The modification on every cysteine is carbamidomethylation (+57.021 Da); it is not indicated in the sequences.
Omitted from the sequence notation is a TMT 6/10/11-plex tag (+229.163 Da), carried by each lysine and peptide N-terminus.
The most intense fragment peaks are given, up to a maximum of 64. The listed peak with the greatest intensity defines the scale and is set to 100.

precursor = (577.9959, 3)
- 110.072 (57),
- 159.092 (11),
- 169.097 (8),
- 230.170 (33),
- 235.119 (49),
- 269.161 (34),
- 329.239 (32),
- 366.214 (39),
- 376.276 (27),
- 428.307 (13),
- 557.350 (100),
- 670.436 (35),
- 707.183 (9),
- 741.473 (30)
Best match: VVEIAPATQLDPHL
Probability correct: 0.99
Modifications: only the fixed ones; Chemical formula: C76[13C]4H131N18[15N]O23; Error: -6.4 ppm; Intensity explained: 90%; Bonds covered: 7 of 13; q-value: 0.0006; Source protein: Pyruvate carboxylase (pcxa, A0A0R4IFJ4); Measured neutral mass: 1730.966 Da
Ion assignments:
- 110.072 (57) (imm(H)),
- 159.092 (11) (?),
- 169.097 (8) (int(AP)),
- 230.170 (33) (intact tag),
- 235.119 (49) (int(PH)),
- 269.161 (34) (y2),
- 329.239 (32) (b1),
- 366.214 (39) (y3),
- 376.276 (27) (?),
- 428.307 (13) (b2),
- 557.350 (100) (b3),
- 670.436 (35) (b4),
- 707.183 (9) (?),
- 741.473 (30) (b5)

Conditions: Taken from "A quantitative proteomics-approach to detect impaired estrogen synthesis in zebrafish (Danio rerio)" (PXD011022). Sampled organism(s): Danio rerio. The sample: material: liver; time: 21 days exposure. Cleavage enzyme: trypsin. Mass spectrometer used: Q Exactive.